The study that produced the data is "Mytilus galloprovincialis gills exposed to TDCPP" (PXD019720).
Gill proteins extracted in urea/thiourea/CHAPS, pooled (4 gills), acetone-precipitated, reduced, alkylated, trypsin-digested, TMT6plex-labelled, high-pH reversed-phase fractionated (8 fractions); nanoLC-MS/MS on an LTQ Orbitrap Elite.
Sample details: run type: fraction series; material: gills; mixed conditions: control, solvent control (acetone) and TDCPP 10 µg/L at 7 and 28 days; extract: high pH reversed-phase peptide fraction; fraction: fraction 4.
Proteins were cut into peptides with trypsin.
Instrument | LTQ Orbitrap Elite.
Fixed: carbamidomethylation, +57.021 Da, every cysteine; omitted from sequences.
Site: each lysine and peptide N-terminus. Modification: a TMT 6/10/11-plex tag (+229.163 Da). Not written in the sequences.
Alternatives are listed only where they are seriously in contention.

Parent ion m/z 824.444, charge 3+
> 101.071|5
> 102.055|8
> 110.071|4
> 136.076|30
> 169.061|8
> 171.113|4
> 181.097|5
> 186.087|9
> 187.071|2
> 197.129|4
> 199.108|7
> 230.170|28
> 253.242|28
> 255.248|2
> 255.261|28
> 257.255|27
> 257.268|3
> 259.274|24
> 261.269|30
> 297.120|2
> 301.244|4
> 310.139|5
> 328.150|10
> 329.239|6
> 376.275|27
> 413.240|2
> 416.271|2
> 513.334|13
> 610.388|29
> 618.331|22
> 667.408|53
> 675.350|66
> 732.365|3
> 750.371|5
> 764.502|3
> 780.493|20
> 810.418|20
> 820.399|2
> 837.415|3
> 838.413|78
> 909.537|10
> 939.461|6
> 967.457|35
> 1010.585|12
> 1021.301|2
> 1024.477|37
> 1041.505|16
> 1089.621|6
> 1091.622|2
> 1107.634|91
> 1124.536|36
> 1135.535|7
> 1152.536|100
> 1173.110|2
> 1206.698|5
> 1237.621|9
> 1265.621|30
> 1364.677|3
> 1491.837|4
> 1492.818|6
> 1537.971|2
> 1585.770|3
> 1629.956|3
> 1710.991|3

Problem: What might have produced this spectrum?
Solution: VSSDGYEGQLVPTEIGPHK 99%

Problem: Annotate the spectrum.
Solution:
101.07  imm(Q)
102.06  imm(E)
110.07  imm(H)
136.08  imm(Y)
169.06  int EG-H2O
171.11  int IG
181.10  int PT-H2O
186.09  int GQ
187.07  int EG
197.13  int VP
199.11  int PT
230.17  tag ion
301.24  a1
310.14  int PTE-H2O
328.15  int PTE
329.24  b1
376.28  y1
416.27  b2
513.33  y2
610.39  y3
618.33  b4
667.41  y4
675.35  b5
780.49  y5
810.42  a6
820.40  b6-H2O
838.41  b6
909.54  y6
939.46  a7
967.46  b7
1010.59  y7
1024.48  b8
1089.62  y8-H2O
1107.63  y8
1124.54  a9
1152.54  b9
1206.70  y9
1237.62  a10
1265.62  b10
1364.68  b11

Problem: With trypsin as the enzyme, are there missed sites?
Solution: It has none.